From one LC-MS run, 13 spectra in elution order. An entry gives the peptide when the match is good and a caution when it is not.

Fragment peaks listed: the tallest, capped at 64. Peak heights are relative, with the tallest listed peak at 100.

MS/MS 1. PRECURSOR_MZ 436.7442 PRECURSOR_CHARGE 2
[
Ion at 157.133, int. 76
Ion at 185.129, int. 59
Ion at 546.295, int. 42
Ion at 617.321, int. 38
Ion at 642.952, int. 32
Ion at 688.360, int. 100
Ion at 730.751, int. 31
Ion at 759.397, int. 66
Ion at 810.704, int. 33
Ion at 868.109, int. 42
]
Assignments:
546.295 → y6
617.321 → y7
688.360 → y8
759.397 → y9
185.129 → b2
157.133 → a2
Possible identities: {"IAAAAAAEGK": "90%"}
Elemental formula: C37H65N11O13; Monoisotopic mass: 871.4763 Da; Precursor error: -2.8 ppm; Bonds covered: 4 of 9; Protein: Glycerol kinase (CPZ25_008805, A0A4P9C7Q7); Observed mass: 871.474 Da

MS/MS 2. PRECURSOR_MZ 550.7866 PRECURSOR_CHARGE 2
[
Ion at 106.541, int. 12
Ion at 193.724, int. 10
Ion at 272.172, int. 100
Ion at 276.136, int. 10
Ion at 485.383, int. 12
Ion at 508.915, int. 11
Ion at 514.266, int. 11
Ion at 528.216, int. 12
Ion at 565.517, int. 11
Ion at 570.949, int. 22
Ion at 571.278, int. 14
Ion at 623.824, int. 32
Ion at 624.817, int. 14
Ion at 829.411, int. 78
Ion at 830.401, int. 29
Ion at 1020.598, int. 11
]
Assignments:
272.172 → y2
514.266 → b4
829.411 → b7
Possible identities: {"RLEDVTDPR": "90%"}
Elemental formula: C45H77N15O17; Monoisotopic mass: 1099.5622 Da; Precursor error: -3.2 ppm; Bonds covered: 2 of 8; Protein: V-type ATP synthase subunit C (CPZ25_003370, A0A4P9C4P4); Observed mass: 1099.559 Da

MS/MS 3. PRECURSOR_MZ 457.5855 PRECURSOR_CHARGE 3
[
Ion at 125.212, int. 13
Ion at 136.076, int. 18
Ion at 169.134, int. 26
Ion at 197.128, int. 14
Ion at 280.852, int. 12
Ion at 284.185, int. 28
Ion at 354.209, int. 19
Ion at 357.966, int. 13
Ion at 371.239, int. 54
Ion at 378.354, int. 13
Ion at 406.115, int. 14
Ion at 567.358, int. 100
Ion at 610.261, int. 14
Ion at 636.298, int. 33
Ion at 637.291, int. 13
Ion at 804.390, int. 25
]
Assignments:
371.239 → y3
567.358 → y5
284.185 → y5++
636.298 → b6
804.390 → b8
354.209 → y3-NH3
169.134 → internal PV-CO
197.128 → internal PV
136.076 → Y immonium
Possible identities: {"YAKGESPAPVPVR": "90%"}
Elemental formula: C62H99N17O18; Monoisotopic mass: 1369.7354 Da; Precursor error: -0.5 ppm; Bonds covered: 3 of 12; Protein: Propanediol dehydratase medium subunit PduD (pduD, A0A4P9C8G2); Observed mass: 1369.735 Da

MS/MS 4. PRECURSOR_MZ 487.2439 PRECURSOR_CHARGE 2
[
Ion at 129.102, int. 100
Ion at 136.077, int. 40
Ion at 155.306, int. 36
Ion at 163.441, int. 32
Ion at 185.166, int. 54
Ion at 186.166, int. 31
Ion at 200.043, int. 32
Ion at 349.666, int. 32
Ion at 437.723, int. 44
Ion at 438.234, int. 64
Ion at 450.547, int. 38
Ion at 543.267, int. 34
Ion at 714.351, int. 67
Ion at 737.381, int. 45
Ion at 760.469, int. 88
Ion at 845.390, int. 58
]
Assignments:
438.234 → y4
714.351 → y6
845.390 → y7
129.102 → y1-H2O
136.077 → Y immonium
Possible identities: {"KMFEYGAK": "90%"}
Elemental formula: C45H68N10O12S; Monoisotopic mass: 972.4739 Da; Precursor error: -0.7 ppm; Bonds covered: 3 of 7; Protein: DAK2 domain-containing protein (CPZ25_006650, A0A4P9C6I4); Observed mass: 972.473 Da

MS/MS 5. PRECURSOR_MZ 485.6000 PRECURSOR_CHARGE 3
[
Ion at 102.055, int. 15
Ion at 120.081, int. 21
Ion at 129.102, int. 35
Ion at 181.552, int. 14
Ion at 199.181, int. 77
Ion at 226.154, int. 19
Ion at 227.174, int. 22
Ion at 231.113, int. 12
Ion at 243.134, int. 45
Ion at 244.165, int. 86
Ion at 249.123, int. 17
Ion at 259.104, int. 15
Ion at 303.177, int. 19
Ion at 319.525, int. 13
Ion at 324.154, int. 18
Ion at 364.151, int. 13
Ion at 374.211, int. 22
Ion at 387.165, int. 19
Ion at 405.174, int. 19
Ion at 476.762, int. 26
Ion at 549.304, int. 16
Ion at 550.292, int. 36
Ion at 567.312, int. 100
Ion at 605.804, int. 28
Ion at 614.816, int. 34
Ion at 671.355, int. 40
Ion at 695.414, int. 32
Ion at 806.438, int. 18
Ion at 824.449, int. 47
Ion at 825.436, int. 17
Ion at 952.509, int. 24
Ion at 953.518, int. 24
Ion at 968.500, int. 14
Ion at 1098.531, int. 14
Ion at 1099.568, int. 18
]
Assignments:
244.165 → y2
567.312 → y5
695.414 → y6
824.449 → y7
952.509 → y8
476.762 → y8++
1099.568 → y9
550.292 → y9++
614.816 → y10++
671.355 → y11++
227.174 → b2
129.102 → y1-H2O
226.154 → y2-H2O
549.304 → y5-H2O
806.438 → y7-H2O
605.804 → y10-H2O++
968.500 → b8-NH3
199.181 → a2
243.134 → internal LE
324.154 → internal PPE
387.165 → internal EFQ-H2O
405.174 → internal EFQ
102.055 → E immonium
120.081 → F immonium
953.518 → y8 isotope
Possible identities: {"ILEFQEKPPEPK": "99%"}
Elemental formula: C68H107N15O20; Monoisotopic mass: 1453.7817 Da; Precursor error: -2.4 ppm; Bonds covered: 8 of 11; Protein: Glucose-1-phosphate adenylyltransferase (glgC, A0A4P9C7X1); Observed mass: 1453.778 Da

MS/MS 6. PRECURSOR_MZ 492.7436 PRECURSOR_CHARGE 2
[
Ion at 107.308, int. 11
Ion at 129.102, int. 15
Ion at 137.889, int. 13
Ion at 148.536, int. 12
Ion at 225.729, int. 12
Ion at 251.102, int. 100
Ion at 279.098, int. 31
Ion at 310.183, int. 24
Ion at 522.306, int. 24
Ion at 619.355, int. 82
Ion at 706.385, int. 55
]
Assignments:
522.306 → y4
619.355 → y5
310.183 → y5++
706.385 → y6
279.098 → b2
251.102 → a2
Possible identities: {"DYSPFLSR": "90%"}
Elemental formula: C45H65N11O14; Monoisotopic mass: 983.4712 Da; Precursor error: +1.4 ppm; Bonds covered: 3 of 7; Protein: Phage major capsid protein (CPZ25_007030, A0A4P9C6I5); Observed mass: 983.473 Da

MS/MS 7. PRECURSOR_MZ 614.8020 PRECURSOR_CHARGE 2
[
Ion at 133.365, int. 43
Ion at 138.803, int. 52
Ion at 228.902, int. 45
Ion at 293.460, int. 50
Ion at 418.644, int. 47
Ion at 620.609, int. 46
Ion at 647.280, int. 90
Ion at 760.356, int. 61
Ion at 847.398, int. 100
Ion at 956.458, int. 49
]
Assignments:
647.280 → y5
760.356 → y6
847.398 → y7
Possible identities: {"NGPLSIMPDER": "90%"}
Elemental formula: C51H85N15O18S; Monoisotopic mass: 1227.5918 Da; Precursor error: -1.9 ppm; Bonds covered: 3 of 10; Protein: Stage 0 sporulation protein A homolog (CPZ25_007760, A0A4V1GLW7); Observed mass: 1227.589 Da

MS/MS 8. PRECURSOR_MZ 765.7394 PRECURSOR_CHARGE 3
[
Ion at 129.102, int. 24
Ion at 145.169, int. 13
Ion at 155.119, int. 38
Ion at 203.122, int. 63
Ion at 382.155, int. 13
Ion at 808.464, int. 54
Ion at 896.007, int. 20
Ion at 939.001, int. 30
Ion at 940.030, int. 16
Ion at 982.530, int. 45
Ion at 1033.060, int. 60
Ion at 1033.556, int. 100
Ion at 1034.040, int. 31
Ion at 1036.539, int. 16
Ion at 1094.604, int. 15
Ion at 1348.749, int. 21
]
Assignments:
1036.539 → y9
1348.749 → y12
808.464 → y15++
939.001 → y18++
982.530 → y19++
1033.060 → y20++
203.122 → a2
1033.556 → y20++ isotope
Possible identities: {"VMTSSSSPGIALKQEGIGYITR": "90%"}
Elemental formula: C99H167N27O33S; Monoisotopic mass: 2294.1940 Da; Precursor error: +1.0 ppm; Bonds covered: 6 of 21; Protein: 3-methyl-2-oxobutanoate dehydrogenase subunit VorB (CPZ25_019420, A0A4P9CEP2); Observed mass: 2294.196 Da

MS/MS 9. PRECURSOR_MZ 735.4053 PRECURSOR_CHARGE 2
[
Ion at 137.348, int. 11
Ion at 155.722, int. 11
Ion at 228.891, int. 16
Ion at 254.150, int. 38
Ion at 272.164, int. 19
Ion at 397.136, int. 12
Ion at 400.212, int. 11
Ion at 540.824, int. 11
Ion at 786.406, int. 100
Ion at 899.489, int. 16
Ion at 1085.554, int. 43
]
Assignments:
786.406 → y8
899.489 → y9
1085.554 → y11
272.164 → b3
254.150 → b3-H2O
Possible identities: {"GTLIGEIPEGSLGAR": "90%"}
Elemental formula: C63H108N18O22; Monoisotopic mass: 1468.7886 Da; Precursor error: +5.1 ppm; Bonds covered: 4 of 14; Protein: Electron transport complex protein RnfC (CPZ25_010660, A0A4P9C8F2); Observed mass: 1468.796 Da

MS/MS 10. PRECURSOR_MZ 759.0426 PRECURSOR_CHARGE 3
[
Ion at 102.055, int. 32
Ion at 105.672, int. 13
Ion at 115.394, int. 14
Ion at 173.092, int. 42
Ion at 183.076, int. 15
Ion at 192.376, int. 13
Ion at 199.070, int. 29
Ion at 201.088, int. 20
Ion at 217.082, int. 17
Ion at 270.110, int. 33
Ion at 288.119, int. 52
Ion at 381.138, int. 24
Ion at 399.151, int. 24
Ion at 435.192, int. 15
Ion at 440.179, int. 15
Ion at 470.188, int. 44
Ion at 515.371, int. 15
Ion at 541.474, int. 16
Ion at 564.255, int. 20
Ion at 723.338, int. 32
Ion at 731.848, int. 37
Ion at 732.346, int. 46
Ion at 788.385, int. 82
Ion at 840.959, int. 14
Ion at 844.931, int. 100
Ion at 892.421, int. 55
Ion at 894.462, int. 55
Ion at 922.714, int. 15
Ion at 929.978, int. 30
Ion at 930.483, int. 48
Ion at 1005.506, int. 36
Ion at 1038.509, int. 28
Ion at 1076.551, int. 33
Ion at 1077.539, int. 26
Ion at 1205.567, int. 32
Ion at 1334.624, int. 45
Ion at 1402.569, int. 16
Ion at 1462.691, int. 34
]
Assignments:
564.255 → y4
892.421 → y7
1005.506 → y8
1076.551 → y9
1205.567 → y10
1334.624 → y11
1462.691 → y12
731.848 → y12++
788.385 → y13++
844.931 → y14++
894.462 → y15++
929.978 → y16++
201.088 → b2
288.119 → b3
723.338 → y12-NH3++
183.076 → b2-H2O
270.110 → b3-H2O
399.151 → b4-H2O
470.188 → b5-H2O
102.055 → a1
173.092 → a2
199.070 → internal SE-H2O
217.082 → internal SE
732.346 → y12++ isotope
930.483 → y16++ isotope
Possible identities: {"EASEAVLLQEEALAEKEMER": "99%"}
Elemental formula: C95H159N25O37S; Monoisotopic mass: 2274.1049 Da; Precursor error: +0.5 ppm; Bonds covered: 13 of 19; Protein: ATPase (CPZ25_003350, A0A4P9C534); Observed mass: 2274.106 Da

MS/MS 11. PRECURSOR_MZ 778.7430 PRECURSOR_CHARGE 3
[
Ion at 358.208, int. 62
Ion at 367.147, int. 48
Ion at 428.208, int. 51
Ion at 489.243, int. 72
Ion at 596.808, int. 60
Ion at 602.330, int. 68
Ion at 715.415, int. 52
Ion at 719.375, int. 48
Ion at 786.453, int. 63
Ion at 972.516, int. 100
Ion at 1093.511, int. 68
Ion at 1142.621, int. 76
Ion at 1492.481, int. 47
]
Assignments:
358.208 → y3
489.243 → y4
602.330 → y5
715.415 → y6
786.453 → y7
972.516 → y9
1142.621 → y11
719.375 → b6
596.808 → b10++
Possible identities: {"KFVQESPYNVGLDAAILMNPK": "90%"}
Elemental formula: C106H168N26O31S; Monoisotopic mass: 2333.2090 Da; Precursor error: -0.8 ppm; Bonds covered: 8 of 20; Protein: Glycine--tRNA ligase (glyQS, A0A4P9CCK3); Observed mass: 2333.207 Da

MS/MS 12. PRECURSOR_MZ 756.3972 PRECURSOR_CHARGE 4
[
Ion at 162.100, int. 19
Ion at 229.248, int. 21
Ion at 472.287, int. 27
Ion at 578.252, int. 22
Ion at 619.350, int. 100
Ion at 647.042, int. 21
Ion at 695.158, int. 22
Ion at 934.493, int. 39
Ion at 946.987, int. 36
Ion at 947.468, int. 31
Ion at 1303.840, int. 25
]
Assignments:
472.287 → y4
619.350 → y5
934.493 → y8
946.987 → b18++
Possible identities: {"GYVASDKNKYPGMPIGTLPVDSIFSPIR": "60%"}
Observed mass: 3021.560 Da

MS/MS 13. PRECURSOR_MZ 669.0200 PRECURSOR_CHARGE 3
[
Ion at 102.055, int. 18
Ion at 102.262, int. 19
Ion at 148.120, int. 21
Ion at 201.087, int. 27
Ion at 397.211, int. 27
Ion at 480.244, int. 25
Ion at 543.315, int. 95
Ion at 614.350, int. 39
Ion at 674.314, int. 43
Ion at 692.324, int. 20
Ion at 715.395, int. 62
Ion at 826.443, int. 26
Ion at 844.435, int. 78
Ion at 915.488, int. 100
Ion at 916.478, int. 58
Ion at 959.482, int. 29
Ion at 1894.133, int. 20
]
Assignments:
543.315 → y5
614.350 → y6
715.395 → y7
844.435 → y8
915.488 → y9
692.324 → b6
826.443 → y8-H2O
397.211 → b4-H2O
674.314 → b6-H2O
959.482 → b9-H2O
102.055 → a1
201.087 → internal AE
Possible identities: {"ETIANYLTAIAETAPEAVK": "90%"}
Elemental formula: C89H145N21O31; Monoisotopic mass: 2004.0415 Da; Precursor error: -1.7 ppm; Bonds covered: 6 of 18; Protein: Pyruvate:ferredoxin oxidoreductase (nifJ, A0A4P9C5U9); Observed mass: 2004.038 Da

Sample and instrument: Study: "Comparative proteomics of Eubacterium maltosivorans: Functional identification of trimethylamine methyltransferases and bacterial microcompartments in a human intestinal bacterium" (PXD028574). Sample from Eubacterium maltosivorans. Eubacterium maltosivorans, a human gut bacterium, was grown on different quaternary amines (carnitine, choline, betaine) and a further condition to identify proteins such as trimethylamine methyltransferases and bacterial microcompartment proteins involved in their degradation. Each condition was done in two biological replicates and analysed by shotgun proteomics. Conditions of this sample: material: cells; medium: basal medium with 2.5 g/L peptone and 2.5 g/L yeast extract; treatment: betaine; dose: 20 mM; time: late exponential phase. The proteins had been digested by trypsin. Run on Orbitrap Exploris 480, fragmented with HCD.